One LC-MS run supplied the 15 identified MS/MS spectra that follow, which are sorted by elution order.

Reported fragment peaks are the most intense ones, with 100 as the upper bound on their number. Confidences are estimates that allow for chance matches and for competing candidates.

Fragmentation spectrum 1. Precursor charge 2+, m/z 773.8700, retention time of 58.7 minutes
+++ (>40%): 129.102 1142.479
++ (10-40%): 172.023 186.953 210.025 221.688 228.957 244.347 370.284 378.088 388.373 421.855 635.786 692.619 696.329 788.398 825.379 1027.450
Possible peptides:
- LYKDAMEYAAESR | 90%
Peak identities:
m/z 635.786: y11^2+
m/z 696.329: y6
m/z 825.379: y7
m/z 1027.450: y9
m/z 1142.479: y10

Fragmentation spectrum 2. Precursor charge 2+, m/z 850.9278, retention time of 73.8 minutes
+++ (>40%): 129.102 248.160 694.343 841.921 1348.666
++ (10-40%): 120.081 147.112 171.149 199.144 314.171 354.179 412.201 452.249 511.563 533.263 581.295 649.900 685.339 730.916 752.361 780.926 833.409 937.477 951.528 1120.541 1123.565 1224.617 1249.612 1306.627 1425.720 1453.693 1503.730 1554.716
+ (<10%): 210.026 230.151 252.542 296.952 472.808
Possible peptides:
- VVDYTGDRTIEGFTK | 99%
Peak identities:
m/z 120.081: immonium F
m/z 129.102: y1-H2O
m/z 147.112: y1
m/z 171.149: a2
m/z 199.144: b2
m/z 230.151: y2-H2O
m/z 248.160: y2
m/z 314.171: b3
m/z 452.249: y4
m/z 581.295: y5
m/z 685.339: y12-H2O^2+
m/z 694.343: y12^2+
m/z 841.921: precursor-H2O^2+
m/z 951.528: y8
m/z 1123.565: y10
m/z 1224.617: y11
m/z 1249.612: b11
m/z 1306.627: b12
m/z 1453.693: b13
m/z 1554.716: b14

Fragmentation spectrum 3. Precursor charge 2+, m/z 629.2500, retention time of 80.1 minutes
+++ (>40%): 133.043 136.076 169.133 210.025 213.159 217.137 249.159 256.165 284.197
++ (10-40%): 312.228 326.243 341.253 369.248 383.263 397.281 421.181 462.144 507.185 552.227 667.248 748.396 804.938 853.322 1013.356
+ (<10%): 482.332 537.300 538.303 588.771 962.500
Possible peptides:
- LMC[Carbamidomethyl]WDMNC[Carbamidomethyl]K | 99%
Peak identities:
m/z 133.043: immonium C(cam)
m/z 217.137: a2
m/z 421.181: y3
m/z 507.185: y7^2+
m/z 552.227: y4
m/z 667.248: y5
m/z 853.322: y6
m/z 1013.356: y7

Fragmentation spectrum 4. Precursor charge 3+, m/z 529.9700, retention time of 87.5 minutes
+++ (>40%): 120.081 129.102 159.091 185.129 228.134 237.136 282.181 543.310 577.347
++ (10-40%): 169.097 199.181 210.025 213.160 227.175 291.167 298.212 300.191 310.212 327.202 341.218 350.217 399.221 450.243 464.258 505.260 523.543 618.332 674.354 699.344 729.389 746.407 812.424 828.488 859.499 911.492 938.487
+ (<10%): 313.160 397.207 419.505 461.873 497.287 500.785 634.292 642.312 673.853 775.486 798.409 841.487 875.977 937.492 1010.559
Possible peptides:
- KLFNDKIWPAIDK | 90%
Peak identities:
m/z 120.081: immonium F
m/z 129.102: y1-H2O
m/z 159.091: immonium W
m/z 543.310: y5
m/z 673.853: y11^2+
m/z 729.389: y6
m/z 746.407: b6
m/z 841.487: b7-H2O
m/z 859.499: b7

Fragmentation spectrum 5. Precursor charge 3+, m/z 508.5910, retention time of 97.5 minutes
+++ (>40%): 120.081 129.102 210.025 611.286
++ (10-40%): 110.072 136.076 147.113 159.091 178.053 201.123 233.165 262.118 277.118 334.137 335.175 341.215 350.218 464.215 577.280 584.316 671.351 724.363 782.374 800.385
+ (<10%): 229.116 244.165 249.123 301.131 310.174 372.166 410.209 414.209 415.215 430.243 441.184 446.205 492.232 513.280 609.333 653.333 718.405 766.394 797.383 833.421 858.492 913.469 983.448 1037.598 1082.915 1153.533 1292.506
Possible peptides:
- VLHYASELFEGMK | 99%
Peak identities:
m/z 110.072: immonium H
m/z 120.081: immonium F
m/z 129.102: y1-H2O
m/z 136.076: immonium Y
m/z 147.113: y1
m/z 249.123: FE-CO internal
m/z 277.118: FE internal
m/z 301.131: HY internal
m/z 334.137: FEG internal
m/z 335.175: y3
m/z 350.218: b3
m/z 372.166: HYA internal
m/z 414.209: LHY internal
m/z 446.205: y4-H2O
m/z 464.215: y4
m/z 513.280: b4
m/z 584.316: b5
m/z 611.286: y5
m/z 653.333: b6-H2O
m/z 671.351: b6
m/z 724.363: y6
m/z 782.374: b7-H2O
m/z 800.385: b7
m/z 913.469: b8

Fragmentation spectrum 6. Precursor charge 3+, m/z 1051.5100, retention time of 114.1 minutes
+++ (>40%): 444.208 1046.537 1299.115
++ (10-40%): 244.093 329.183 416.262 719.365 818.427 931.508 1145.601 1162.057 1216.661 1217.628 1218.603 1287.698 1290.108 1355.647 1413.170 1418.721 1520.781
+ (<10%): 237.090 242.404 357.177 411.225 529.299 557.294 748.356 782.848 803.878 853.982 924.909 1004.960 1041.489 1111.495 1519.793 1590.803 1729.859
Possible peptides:
- SLQDIC[Carbamidomethyl]IENSAGHHATMAAVDLVSTDQIR | 99%
Peak identities:
m/z 244.093: QD internal
m/z 329.183: b3
m/z 357.177: LQD internal
m/z 416.262: y3
m/z 444.208: b4
m/z 529.299: a5
m/z 557.294: b5
m/z 719.365: y6
m/z 818.427: y7
m/z 924.909: b17-NH3^2+
m/z 931.508: y8
m/z 1046.537: y9
m/z 1111.495: b21^2+
m/z 1145.601: y10
m/z 1162.057: y22^2+
m/z 1216.661: y11
m/z 1218.603: y23^2+
m/z 1287.698: y12
m/z 1290.108: y24-NH3^2+
m/z 1418.721: y13
m/z 1519.793: y14
m/z 1590.803: y15

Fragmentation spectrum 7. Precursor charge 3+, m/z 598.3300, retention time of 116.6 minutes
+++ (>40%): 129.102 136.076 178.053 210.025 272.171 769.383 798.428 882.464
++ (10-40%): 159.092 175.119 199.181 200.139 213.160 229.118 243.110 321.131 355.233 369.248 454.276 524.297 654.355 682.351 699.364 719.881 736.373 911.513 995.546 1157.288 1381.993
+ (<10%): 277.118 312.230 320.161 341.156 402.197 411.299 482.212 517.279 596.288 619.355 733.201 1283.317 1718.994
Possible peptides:
- DLKLDNVLIDAEGHIK | 90%
Peak identities:
m/z 129.102: y1-H2O
m/z 229.118: b2
m/z 454.276: y4
m/z 654.355: y6
m/z 699.364: b6
m/z 769.383: y7
m/z 798.428: b7
m/z 882.464: y8
m/z 911.513: b8
m/z 995.546: y9

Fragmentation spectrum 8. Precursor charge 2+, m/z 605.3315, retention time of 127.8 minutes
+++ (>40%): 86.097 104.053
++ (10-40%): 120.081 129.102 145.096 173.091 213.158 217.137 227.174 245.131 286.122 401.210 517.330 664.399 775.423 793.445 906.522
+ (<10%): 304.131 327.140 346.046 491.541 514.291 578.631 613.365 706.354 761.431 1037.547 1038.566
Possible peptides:
- ATMLEFGSILK | 99%
Peak identities:
m/z 86.097: immonium L/I
m/z 104.053: immonium M
m/z 120.081: immonium F
m/z 129.102: y1-H2O
m/z 145.096: a2
m/z 173.091: b2
m/z 217.137: ML-CO internal
m/z 227.174: IL internal
m/z 245.131: ML internal
m/z 286.122: b3-H2O
m/z 304.131: b3
m/z 517.330: y5
m/z 664.399: y6
m/z 775.423: y7-H2O
m/z 793.445: y7
m/z 906.522: y8

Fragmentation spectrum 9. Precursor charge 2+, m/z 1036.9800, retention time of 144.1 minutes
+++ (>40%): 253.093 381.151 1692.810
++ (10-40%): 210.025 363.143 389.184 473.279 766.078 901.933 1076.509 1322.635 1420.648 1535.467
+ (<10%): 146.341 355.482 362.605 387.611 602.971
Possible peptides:
- DHQPC[Carbamidomethyl]IVFMDEIDAIGGR | 90%
Peak identities:
m/z 253.093: b2
m/z 363.143: b3-H2O
m/z 381.151: b3
m/z 473.279: y5
m/z 901.933: y16-H2O^2+
m/z 1076.509: y10
m/z 1322.635: y12
m/z 1692.810: y15

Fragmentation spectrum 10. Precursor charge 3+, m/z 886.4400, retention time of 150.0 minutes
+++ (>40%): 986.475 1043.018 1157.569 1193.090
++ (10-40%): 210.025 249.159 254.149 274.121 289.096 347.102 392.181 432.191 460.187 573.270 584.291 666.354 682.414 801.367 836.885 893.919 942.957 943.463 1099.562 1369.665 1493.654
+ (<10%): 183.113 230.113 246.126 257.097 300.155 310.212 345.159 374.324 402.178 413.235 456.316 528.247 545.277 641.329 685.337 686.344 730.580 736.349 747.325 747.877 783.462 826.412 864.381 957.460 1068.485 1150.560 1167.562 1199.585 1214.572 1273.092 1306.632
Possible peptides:
- LC[Carbamidomethyl]ADIISVLAMTSDERTDTINYR | 90%
Peak identities:
m/z 246.126: a2
m/z 274.121: b2
m/z 300.155: ADI internal
m/z 345.159: b3
m/z 347.102: C[Carbamidomethyl]AD internal
m/z 432.191: a4
m/z 460.187: b4
m/z 545.277: a5
m/z 573.270: b5
m/z 584.291: y9^2+
m/z 666.354: y5
m/z 686.344: b6
m/z 801.367: y13^2+
m/z 836.885: y14^2+
m/z 942.957: y16^2+
m/z 943.463: y16^2+ M+1
m/z 986.475: y17^2+
m/z 1043.018: y18^2+
m/z 1099.562: y19^2+
m/z 1150.560: y9-NH3
m/z 1167.562: y9

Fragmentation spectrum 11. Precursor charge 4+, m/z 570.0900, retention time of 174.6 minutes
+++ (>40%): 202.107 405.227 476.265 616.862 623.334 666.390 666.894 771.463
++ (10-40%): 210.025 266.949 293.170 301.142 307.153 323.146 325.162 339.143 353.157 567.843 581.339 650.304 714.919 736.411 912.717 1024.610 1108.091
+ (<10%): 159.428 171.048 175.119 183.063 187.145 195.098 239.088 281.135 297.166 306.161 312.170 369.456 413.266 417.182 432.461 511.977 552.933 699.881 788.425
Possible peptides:
- LLADRLTAVAHAVPLLFAVMR | 99%
Peak identities:
m/z 175.119: y1
m/z 306.161: y2
m/z 312.170: y5^2+
m/z 405.227: y3
m/z 476.265: y4
m/z 581.339: b11^2+
m/z 616.862: b12^2+
m/z 623.334: y5
m/z 666.390: b13^2+
m/z 666.894: b13^2+ M+1
m/z 714.919: b14^2+
m/z 736.411: y6
m/z 771.463: b15^2+
m/z 1024.610: b10

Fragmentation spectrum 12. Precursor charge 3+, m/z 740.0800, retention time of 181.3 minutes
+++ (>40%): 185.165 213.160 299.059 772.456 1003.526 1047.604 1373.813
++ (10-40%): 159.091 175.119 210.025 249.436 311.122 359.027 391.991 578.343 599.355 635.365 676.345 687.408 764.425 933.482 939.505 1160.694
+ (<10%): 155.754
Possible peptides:
- VLESDMGIGGVLGLLWFQKR | 90%
Peak identities:
m/z 159.091: immonium W
m/z 175.119: y1
m/z 185.165: a2
m/z 213.160: b2
m/z 578.343: y4
m/z 687.408: y12^2+
m/z 764.425: y5
m/z 772.456: y14^2+
m/z 1003.526: y18^2+
m/z 1047.604: y8
m/z 1160.694: y9
m/z 1373.813: y12

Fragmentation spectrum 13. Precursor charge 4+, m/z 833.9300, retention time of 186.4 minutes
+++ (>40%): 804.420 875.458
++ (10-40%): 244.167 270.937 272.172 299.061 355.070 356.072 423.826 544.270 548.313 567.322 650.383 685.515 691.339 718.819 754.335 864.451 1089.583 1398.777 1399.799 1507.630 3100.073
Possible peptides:
- AFITHGGYNSMQEAISAGVPLVTIALFGDQPK | 90%
Peak identities:
m/z 244.167: y2
m/z 544.270: y5
m/z 691.339: y6
m/z 718.819: b13^2+
m/z 754.335: b14^2+
m/z 804.420: y7
m/z 875.458: y8
m/z 1089.583: y10
m/z 1398.777: y13

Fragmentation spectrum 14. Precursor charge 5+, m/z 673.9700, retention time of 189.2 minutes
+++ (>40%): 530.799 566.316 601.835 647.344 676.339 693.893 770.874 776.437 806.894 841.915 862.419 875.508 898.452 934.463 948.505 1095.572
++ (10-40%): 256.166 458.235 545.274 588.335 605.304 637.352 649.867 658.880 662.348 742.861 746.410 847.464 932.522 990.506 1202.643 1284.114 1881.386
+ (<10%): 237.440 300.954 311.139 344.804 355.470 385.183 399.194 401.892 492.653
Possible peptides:
- ILIHGGAGGVGQAAIAIALAAGC[Carbamidomethyl]EVFTTVGSAEKR | 90%
Peak identities:
m/z 256.166: AAI internal
m/z 530.799: b12^2+
m/z 566.316: b13^2+
m/z 601.835: b14^2+
m/z 647.344: y6
m/z 649.867: b15-NH3^2+
m/z 662.348: y12^2+
m/z 693.893: b16^2+
m/z 746.410: y7
m/z 770.874: y14^2+
m/z 776.437: b9
m/z 841.915: y16^2+
m/z 847.464: y8
m/z 875.508: b10
m/z 898.452: y17^2+
m/z 932.522: b11
m/z 948.505: y9
m/z 990.506: y19^2+
m/z 1095.572: y10
m/z 1202.643: b14

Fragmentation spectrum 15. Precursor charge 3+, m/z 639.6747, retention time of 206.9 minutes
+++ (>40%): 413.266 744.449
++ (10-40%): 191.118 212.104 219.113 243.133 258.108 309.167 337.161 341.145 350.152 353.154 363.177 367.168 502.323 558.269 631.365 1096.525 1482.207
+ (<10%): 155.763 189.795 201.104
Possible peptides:
- AFMAADLPNELIELLEK | 90%
Peak identities:
m/z 191.118: a2
m/z 201.104: b2-H2O
m/z 219.113: b2
m/z 258.108: AAD internal
m/z 341.145: PNE internal
m/z 350.152: b3
m/z 502.323: y4
m/z 631.365: y5
m/z 744.449: y6

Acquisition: Sample species: Caenorhabditis elegans. Sample conditions: material: whole worms; extract: tryptic digest of worm lysate. Digestion was done with trypsin. Instrument used: Q Exactive.